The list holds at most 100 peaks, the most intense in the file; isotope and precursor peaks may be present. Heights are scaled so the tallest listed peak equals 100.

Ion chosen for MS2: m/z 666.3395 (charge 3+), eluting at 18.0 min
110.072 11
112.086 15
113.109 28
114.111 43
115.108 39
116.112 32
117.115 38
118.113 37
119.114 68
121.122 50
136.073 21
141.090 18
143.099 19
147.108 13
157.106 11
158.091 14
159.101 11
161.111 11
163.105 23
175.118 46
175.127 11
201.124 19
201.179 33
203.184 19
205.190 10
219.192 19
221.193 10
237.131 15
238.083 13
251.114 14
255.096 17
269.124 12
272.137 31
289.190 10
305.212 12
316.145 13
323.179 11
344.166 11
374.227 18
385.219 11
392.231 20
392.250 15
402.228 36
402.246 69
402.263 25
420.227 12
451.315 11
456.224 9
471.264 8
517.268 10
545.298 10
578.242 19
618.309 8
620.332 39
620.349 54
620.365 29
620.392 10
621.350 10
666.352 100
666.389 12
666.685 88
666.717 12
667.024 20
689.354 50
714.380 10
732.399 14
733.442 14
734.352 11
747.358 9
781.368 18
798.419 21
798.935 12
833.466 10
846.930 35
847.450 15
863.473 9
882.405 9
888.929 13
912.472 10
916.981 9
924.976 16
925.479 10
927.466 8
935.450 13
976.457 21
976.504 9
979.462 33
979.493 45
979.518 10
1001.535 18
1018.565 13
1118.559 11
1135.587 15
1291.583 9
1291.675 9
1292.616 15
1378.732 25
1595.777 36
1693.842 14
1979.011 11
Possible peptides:
1) [iTRAQ8plex]-SLDIERPTYTN[Deamidated]LNR, 99%
PTMs: an iTRAQ 8-plex tag on the N-terminus and deamidation on N11
Elemental formula: C79[13C]7H141N24[15N]O29
Precursor mass error: -28.3 ppm
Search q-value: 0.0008
Order taken from the database: L2-D3, L12-N13
Fragment annotation:
y1+ 175.12
y3+ 402.25
y4+ 517.27
y5+ 618.31
y6+ 781.37
y7+ 882.41
y8+ 979.49
y9+ 1135.59
y11++ 689.35
b1+ 392.25
b3+ 620.35
b4+ 733.44
b6+ 1018.57
b11+ 1595.78
b11++ 798.42
y1-H2O+ 157.11
y1-NH3+ 158.09
y2-NH3+ 272.14
y3-NH3+ 385.22
y9-NH3+ 1118.56
b6-NH3+ 1001.54
b10-NH3++ 732.40
p+++ 666.35
internal PTYTN[Deamidated] 578.24
imm(R-NH3) 112.09
imm(Y) 136.07
intact tag 305.21
reporter 113.11
reporter 114.11
reporter 115.11
reporter 116.11
reporter 117.12
reporter 118.11
reporter 119.11
reporter 121.12
b3+ isotope 621.35
p+++ isotope 666.69
p+++ 2nd isotope 667.02

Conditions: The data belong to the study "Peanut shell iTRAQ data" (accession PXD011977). Taxonomy: Arachis hypogaea. Recorded for this sample: run type: fraction series; material: shell; extract: high-pH reversed-phase peptide fraction; itraq channels: mixed treatment conditions. The protein sample was treated with trypsin for digestion. Instrument of acquisition: TripleTOF 5600.